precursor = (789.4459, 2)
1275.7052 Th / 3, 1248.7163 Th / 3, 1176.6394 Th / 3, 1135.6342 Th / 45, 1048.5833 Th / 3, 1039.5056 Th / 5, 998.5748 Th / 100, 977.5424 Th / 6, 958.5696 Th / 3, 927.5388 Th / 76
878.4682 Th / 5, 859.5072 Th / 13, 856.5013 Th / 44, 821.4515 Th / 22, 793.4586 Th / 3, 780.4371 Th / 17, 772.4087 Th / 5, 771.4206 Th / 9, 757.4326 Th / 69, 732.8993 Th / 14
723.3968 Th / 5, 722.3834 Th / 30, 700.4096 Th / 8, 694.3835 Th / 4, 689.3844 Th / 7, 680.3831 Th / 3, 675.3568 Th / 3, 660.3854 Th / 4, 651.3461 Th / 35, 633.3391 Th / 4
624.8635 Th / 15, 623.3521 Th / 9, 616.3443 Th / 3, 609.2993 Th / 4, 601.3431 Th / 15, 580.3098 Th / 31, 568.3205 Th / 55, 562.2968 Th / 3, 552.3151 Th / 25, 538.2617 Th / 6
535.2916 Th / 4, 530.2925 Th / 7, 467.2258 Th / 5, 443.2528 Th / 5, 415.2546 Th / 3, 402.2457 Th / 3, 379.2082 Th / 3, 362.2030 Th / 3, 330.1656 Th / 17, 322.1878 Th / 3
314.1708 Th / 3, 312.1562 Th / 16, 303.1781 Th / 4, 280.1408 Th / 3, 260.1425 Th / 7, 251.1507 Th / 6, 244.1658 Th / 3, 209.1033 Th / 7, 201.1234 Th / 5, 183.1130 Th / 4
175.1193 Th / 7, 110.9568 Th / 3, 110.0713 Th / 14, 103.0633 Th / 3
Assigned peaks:
- 175.12: y1 +R
- 303.18: y2 +Q
- 402.25: y3 +V
- 601.34: y5 +AQ
- 700.41: y6 +V
- 757.43: y7 +G
- 856.50: y8 +V
- 927.54: y9 +A
- 998.57: y10 +A
- 1135.63: y11 +H
- 568.32: y11++
- 1248.72: y12 +L
- 624.86: y12++
- 689.38: y13++ +E
- 732.90: y14++ +S
- 201.12: b2 +IS
- 330.17: b3 +E
- 443.25: b4 +L
- 580.31: b5 +H
- 651.35: b6 +A
- 722.38: b7 +A
- 821.45: b8 +V
- 878.47: b9 +G
- 977.54: b10 +V
- 1048.58: b11 +A
- 1176.64: b12 +Q
- 1275.71: b13 +V
- 616.34: y12-NH3++
- 680.38: y13-H2O++
- 183.11: b2-H2O
- 312.16: b3-H2O
- 562.30: b5-H2O
- 633.34: b6-H2O
- 415.25: a4
- 552.32: a5
- 623.35: a6
- 793.46: a8
- 780.44: p-H2O++
- 209.10: internal-HA
- 251.15: internal-LH
- 280.14: internal-HAA
- 322.19: internal-LHA
- 379.21: internal-HAAV
- 467.23: internal-SELH
- 110.07: immonium H
Candidates, best first:
- ISELHAAVGVAQVQR | near certain, 99%
PTMs: none
Molecular formula: C68H116N22O21
Share of listed intensity explained: 89%
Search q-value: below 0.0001
Organism: Cellulophaga lytica

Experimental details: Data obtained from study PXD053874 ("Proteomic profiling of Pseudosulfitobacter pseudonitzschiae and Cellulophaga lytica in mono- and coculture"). Species in the dataset: Cellulophaga lytica and Pseudosulfitobacter pseudonitzschiae. Recorded for this sample: material: cells from agar colonies; medium: RMAR agar (1.2% agar). Proteolysis was carried out with trypsin. How were the spectra acquired? On Orbitrap Exploris 480, using HCD.